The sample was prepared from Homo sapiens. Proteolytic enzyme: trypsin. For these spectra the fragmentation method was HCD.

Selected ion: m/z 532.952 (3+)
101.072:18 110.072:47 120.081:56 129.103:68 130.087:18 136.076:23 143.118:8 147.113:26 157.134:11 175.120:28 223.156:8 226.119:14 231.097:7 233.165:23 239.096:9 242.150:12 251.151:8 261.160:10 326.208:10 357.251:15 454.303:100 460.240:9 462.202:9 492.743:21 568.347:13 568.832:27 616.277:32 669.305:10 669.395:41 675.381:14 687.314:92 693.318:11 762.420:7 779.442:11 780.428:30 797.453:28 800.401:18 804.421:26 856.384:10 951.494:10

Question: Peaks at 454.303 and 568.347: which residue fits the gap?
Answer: Observed 114.044, residue mass 114.043, matched to asparagine (N).

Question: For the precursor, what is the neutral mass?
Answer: Mass (neutral) 1595.834 Da, computed as (m/z − 1.00728) × 3.

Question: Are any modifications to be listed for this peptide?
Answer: The answer is no.

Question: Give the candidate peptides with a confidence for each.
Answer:
1. KMDSPGALQTNPPLK | 99%

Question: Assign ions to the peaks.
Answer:
y1+ 147.11
y3+ 357.25
y4+ 454.30
y5+ 568.35
y6+ 669.40
y7+ 797.45
b4+ 462.20
b6+ 616.28
b7+ 687.31
b8+ 800.40
y1-H2O+ 129.10
y1-NH3+ 130.09
y7-H2O+ 779.44
y7-NH3+ 780.43
b7-H2O+ 669.31
PGA internal 226.12
LQ internal 242.15
immonium Q 101.07